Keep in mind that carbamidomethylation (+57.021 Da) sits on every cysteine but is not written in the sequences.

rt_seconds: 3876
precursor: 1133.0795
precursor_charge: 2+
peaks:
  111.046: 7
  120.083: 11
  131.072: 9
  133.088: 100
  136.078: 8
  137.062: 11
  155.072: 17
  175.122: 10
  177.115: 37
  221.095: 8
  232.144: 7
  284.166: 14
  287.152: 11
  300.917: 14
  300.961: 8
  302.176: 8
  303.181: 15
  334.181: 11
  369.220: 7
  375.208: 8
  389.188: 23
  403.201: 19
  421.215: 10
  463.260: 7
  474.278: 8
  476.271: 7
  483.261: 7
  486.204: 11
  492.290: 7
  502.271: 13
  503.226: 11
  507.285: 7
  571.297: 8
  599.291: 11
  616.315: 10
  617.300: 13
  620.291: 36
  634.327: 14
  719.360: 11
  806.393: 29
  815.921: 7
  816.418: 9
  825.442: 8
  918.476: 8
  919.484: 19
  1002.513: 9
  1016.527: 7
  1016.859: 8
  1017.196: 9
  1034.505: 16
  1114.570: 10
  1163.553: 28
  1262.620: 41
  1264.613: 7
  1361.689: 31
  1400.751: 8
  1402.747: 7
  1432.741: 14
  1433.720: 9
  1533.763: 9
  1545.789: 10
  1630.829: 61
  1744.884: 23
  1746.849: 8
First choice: YGLSVNPTAVVEDISVGMEQR as its M+1 isotope, good
Mods: none; Formula: C97H158N26O34S; Theoretical neutral mass: 2263.1154 Da; Matched intensity: 51%; Bonds covered: 17 of 20; Measured neutral mass: 2264.144 Da (M+1 peak)
Fragment ions: 136.078 imm(Y), 175.122 y1, 221.095 b2, 303.181 y2, 334.181 b3, 369.220 internal PTAV, 403.201 b4-H2O, 421.215 b4, 502.271 b5-H2O, 616.315 b6-H2O, 617.300 b6-NH3, 620.291 y5, 634.327 b6, 719.360 y6, 806.393 y7, 815.921 y15^2, 816.418 y15^2 iso1, 919.484 y8, 1034.505 y9, 1163.553 y10, 1262.620 y11, 1361.689 y12, 1432.741 y13, 1533.763 y14, 1545.789 b15, 1630.829 y15, 1744.884 y16

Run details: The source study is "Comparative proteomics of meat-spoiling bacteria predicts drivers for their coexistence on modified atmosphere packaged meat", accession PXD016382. The sample was digested using trypsin. Acquisition details: instrument Q Exactive HF-X, fragmentation HCD.